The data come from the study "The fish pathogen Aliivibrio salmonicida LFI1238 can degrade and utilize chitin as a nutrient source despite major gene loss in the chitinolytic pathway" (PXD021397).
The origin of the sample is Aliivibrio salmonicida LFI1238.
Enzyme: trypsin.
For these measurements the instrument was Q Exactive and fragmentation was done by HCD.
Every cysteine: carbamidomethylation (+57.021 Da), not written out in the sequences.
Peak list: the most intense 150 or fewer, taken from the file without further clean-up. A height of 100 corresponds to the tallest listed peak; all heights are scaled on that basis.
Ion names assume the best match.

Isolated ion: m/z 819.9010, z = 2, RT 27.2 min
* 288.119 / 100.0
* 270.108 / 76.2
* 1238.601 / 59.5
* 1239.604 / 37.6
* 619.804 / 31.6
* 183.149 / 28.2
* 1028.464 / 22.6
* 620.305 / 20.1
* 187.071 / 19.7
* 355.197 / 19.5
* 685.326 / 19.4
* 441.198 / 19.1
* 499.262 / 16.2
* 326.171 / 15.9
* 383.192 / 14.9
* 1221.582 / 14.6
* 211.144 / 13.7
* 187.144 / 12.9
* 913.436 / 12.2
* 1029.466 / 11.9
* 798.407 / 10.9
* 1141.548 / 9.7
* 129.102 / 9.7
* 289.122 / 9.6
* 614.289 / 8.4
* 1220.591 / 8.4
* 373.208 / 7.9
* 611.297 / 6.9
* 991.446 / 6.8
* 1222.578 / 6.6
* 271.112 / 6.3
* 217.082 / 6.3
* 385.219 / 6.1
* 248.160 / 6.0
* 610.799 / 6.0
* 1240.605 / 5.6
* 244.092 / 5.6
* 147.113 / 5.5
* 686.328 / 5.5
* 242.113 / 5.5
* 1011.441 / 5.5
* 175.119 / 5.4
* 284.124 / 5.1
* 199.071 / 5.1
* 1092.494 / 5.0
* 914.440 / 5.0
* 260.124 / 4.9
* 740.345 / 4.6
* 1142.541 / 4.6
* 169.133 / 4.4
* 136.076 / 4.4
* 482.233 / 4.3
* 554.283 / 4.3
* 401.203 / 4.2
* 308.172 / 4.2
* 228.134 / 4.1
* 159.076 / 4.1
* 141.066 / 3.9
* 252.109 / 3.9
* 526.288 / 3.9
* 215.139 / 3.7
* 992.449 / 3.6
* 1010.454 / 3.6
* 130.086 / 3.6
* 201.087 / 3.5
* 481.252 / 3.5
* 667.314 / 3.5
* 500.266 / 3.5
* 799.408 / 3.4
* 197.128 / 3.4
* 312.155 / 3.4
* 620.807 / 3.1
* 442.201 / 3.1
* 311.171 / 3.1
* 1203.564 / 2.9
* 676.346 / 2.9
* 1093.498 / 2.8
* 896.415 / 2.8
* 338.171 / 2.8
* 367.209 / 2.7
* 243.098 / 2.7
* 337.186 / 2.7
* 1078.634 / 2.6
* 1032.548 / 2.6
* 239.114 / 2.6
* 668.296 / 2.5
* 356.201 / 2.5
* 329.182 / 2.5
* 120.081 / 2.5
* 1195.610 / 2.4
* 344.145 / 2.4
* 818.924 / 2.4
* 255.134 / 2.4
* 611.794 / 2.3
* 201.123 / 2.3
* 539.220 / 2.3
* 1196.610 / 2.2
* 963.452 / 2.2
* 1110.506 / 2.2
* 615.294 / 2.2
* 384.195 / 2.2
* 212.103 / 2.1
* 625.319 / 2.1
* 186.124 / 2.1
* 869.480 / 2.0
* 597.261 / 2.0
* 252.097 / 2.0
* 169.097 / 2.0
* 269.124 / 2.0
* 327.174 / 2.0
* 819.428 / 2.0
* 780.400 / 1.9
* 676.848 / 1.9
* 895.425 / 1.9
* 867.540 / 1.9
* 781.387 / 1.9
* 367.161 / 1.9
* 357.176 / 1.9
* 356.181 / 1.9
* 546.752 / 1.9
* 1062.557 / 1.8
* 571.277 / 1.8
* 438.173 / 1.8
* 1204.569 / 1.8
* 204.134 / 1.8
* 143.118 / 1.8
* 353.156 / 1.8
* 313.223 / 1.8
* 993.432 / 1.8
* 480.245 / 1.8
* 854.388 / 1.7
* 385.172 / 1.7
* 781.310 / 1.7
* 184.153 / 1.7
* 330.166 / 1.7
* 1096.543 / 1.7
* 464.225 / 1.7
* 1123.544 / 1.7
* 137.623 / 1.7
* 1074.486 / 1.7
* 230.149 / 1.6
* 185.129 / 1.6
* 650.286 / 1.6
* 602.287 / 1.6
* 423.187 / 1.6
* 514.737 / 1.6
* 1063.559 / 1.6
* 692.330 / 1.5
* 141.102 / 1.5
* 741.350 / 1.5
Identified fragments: 147.113 = y1, 248.160 = y2, 385.219 = y3, 499.262 = y4, 614.289 = y5, 685.326 = y6, 798.407 = y7, 913.436 = y8, 1028.464 = y9, 514.737 = y9²⁺, 1141.548 = y10, 571.277 = y10²⁺, 1238.601 = y11, 619.804 = y11²⁺, 676.346 = y12²⁺, 187.071 = b2, 288.119 = b3, 401.203 = b4, 129.102 = y1-H2O, 130.086 = y1-NH3, 230.149 = y2-H2O, 367.209 = y3-H2O, 481.252 = y4-H2O, 482.233 = y4-NH3, 597.261 = y5-NH3, 667.314 = y6-H2O, 668.296 = y6-NH3, 780.400 = y7-H2O, 781.387 = y7-NH3, 895.425 = y8-H2O, 896.415 = y8-NH3, 1010.454 = y9-H2O, 1011.441 = y9-NH3, 1123.544 = y10-H2O, 1220.591 = y11-H2O, 1221.582 = y11-NH3, 610.799 = y11-H2O²⁺, 611.297 = y11-NH3²⁺, 270.108 = b3-H2O, 383.192 = b4-H2O, 480.245 = b5-H2O, 159.076 = a2, 260.124 = a3, 373.208 = a4, 183.149 = int. LP-CO, 185.129 = int. IA, 187.144 = int. TL-CO, 197.128 = int. TL-H2O, 199.071 = int. DT-H2O, 211.144 = int. LP, 215.139 = int. TL, 217.082 = int. DT, 239.114 = int. HT, 252.109 = int. NH, 312.155 = int. DTL-H2O, 326.171 = int. PLD, 330.166 = int. DTL, 344.145 = int. LDD, 353.156 = int. NHT, 438.173 = int. ADNH, 441.198 = int. PLDD, 554.283 = int. PLDDI, 625.319 = int. PLDDIA, 184.153 = int. LP-CO M+1, 271.112 = b3-H2O M+1, 289.122 = b3 M+1, 327.174 = int. PLD M+1, 384.195 = b4-H2O M+1, 442.201 = int. PLDD M+1, 500.266 = y4 M+1, 611.794 = y11-NH3²⁺ M+1, 615.294 = y5 M+1, 620.305 = y11²⁺ M+1, 620.807 = y11²⁺ M+2, 676.848 = y12²⁺ M+1, 686.328 = y6 M+1, 799.408 = y7 M+1, 914.440 = y8 M+1, 1029.466 = y9 M+1, 1222.578 = y11-NH3 M+1, 1239.604 = y11 M+1, 1240.605 = y11 M+2
Peptide: ADTLPLDDIADNHTK
Estimated confidence: near certain
Could also be: none found
PTMs: none; Molecular formula: C69H111N19O27; Monoisotopic mass: 1637.7897 Da; Error: -1.4 ppm; Share of listed intensity explained: 80%; Source protein: Iron(III) ABC transporter, periplasmic iron-compound-binding protein (fbpA, B6EL20); Location: 311-325